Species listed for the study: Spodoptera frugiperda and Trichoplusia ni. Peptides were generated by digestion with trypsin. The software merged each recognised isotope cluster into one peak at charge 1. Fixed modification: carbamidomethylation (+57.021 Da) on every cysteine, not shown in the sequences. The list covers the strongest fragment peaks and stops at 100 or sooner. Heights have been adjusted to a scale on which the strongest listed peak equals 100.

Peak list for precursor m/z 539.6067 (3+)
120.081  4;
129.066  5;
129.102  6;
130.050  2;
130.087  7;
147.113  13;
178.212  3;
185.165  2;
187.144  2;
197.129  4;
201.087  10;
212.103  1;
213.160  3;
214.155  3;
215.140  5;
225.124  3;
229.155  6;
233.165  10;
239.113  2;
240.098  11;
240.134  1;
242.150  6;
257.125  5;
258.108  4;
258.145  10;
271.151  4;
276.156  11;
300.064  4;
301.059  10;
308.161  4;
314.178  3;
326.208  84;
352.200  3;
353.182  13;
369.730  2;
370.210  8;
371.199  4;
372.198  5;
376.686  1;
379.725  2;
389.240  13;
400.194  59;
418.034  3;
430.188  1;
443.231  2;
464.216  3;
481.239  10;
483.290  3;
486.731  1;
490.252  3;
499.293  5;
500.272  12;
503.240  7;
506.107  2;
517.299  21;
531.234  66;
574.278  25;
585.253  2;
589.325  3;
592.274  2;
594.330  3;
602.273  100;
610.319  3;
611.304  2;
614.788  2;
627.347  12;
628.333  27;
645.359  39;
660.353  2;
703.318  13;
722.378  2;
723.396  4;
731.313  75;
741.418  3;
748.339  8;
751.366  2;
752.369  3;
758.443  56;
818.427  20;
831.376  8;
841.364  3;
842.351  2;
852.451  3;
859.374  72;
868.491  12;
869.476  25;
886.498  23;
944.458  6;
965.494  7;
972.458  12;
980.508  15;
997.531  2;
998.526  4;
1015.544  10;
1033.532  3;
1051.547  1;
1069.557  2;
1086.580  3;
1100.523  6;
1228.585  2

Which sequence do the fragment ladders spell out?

A precursor at m/z 539.6067 with charge 3+ means a neutral mass of 1615.798 Da.

y series read C-terminus first; origin at water plus a proton (19.018):
y1 147.113: +128.095 = K
y2 276.156: +129.043 = E
y3 389.240: +113.084 = L/I
y4 517.299: +128.059 = Q
y5 645.359: +128.060 = Q
y6 758.443: +113.084 = L/I
y7 886.498: +128.055 = Q
y8 1015.544: +129.046 = E
y9 1086.580: +71.036 = A
Whole peptide (MH+) minus the last y ion: 530.23 = a gap that this step does not resolve

b fragments, read from the N-terminus, starting with one proton (1.007):
b2 271.151: +270.144 = perhaps N + R (order unknown)
b3 400.194: +129.043 = E
b4 531.234: +131.040 = M
b5 602.273: +71.039 = A
b6 731.313: +129.040 = E
b7 859.374: +128.061 = Q
b8 972.458: +113.084 = L/I
b9 1100.523: +128.065 = Q
b10 1228.585: +128.062 = Q
Step from the final b ion to the whole peptide (MH+ - H2O): 370.21 = a gap that this step does not resolve

What the steps support is <270.144>EMAEQLQQLEK; they leave the rest open. L is written for L/I.

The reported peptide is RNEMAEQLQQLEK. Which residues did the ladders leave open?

- RN: calculated 270.144, observed 270.144
Calculated mass 1615.799 Da; observed 1615.798 Da.

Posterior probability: 99%
Annotated peaks:
- y1, 147.113
- y2, 276.156
- y3, 389.240
- y4, 517.299
- y5, 645.359
- y6, 758.443
- y6 2+, 379.725
- y7, 886.498
- y8, 1015.544
- y9, 1086.580
- b2, 271.151
- b3, 400.194
- b4, 531.234
- b5, 602.273
- b6, 731.313
- b7, 859.374
- b7 2+, 430.188
- b8, 972.458
- b8 2+, 486.731
- b9, 1100.523
- b10, 1228.585
- b10 2+, 614.788
- y1-H2O, 129.102
- y1-NH3, 130.087
- y2-H2O, 258.145
- y4-H2O, 499.293
- y4-NH3, 500.272
- y5-H2O, 627.347
- y5-NH3, 628.333
- y5-H2O 2+, 314.178
- y6-NH3, 741.418
- y7-H2O, 868.491
- y7-NH3, 869.476
- y8-H2O, 997.531
- y9-NH3, 1069.557
- b7-H2O, 841.364
- b7-NH3, 842.351
- a3, 372.198
- a4, 503.240
- a5, 574.278
- a6, 703.318
- a7, 831.376
- a8, 944.458
- internal AE, 201.087
- internal QL-CO, 214.155
- internal EQ-H2O, 240.098
- internal QL, 242.150
- internal QQ, 257.125
- internal EQ, 258.108
- internal QLQ, 370.210
- internal LQQL, 483.290